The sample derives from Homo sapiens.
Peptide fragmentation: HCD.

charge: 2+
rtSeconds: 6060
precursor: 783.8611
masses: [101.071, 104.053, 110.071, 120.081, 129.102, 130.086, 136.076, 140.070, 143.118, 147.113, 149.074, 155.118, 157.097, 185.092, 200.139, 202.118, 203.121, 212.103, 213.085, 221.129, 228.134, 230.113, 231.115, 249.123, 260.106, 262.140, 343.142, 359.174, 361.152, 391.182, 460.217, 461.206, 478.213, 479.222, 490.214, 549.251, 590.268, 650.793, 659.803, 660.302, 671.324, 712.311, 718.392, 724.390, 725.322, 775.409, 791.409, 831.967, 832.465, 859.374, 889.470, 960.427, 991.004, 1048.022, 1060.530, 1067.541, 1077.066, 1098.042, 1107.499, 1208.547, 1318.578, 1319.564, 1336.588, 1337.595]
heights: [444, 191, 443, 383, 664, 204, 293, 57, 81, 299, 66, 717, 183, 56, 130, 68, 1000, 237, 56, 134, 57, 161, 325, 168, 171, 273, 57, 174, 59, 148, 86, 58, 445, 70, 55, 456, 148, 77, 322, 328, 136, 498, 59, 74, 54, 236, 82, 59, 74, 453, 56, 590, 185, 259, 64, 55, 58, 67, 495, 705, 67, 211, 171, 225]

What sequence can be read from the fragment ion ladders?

Precursor m/z 783.8611 at 2+ works out to 1565.708 Da neutral mass.

y fragments, read from the C-terminus, starting with one water and one proton (19.018):
y1 147.113: +128.095 = K
y2 262.140: +115.027 = D
y3 391.182: +129.042 = E
y4 478.213: +87.031 = S
y5 549.251: +71.038 = A
y6 712.311: +163.060 = Y
y7 859.374: +147.063 = F
y8 960.427: +101.053 = T
y9 1107.499: +147.072 = F
y10 1208.547: +101.048 = T
y11 1336.588: +128.041 = Q
End of the y ladder to MH+: 230.13 = a gap consistent with M + V

b ladder, read from the N-terminal end, beginning with a proton (1.007):
b2 231.115: +230.108 = a gap consistent with E + T, or M + V
b3 359.174: +128.059 = Q
b4 460.217: +101.043 = T

What the steps support is [230.108 Da]QTFTFYASEDK; they leave the rest open.

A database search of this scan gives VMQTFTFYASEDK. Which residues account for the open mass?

The gap of 230.108 is VM, calculated 230.109.
Its calculated mass is 1565.707 Da, and the precursor gives 1565.708.

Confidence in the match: 99%
Assigned peaks: 101.071 = imm Q, 104.053 = imm M, 120.081 = imm F, 129.102 = y1-H2O+, 130.086 = y1-NH3+, 136.076 = imm Y, 147.113 = y1+, 202.118 = internal QT-CO, 203.121 = a2+, 212.103 = internal QT-H2O, 221.129 = internal TF-CO, 230.113 = internal QT, 231.115 = b2+, 249.123 = internal TF, 260.106 = internal MQ, 262.140 = y2+, 343.142 = internal MQT-H2O, 359.174 = b3+, 361.152 = internal MQT, 391.182 = y3+, 460.217 = b4+, 478.213 = y4+, 549.251 = y5+, 590.268 = b5-NH3+, 659.803 = y11-H2O++, 660.302 = y11-NH3++, 712.311 = y6+, 725.322 = y12-H2O++, 859.374 = y7+, 960.427 = y8+, 1107.499 = y9+, 1208.547 = y10+, 1318.578 = y11-H2O+, 1319.564 = y11-NH3+, 1336.588 = y11+, 1337.595 = y11+ isotope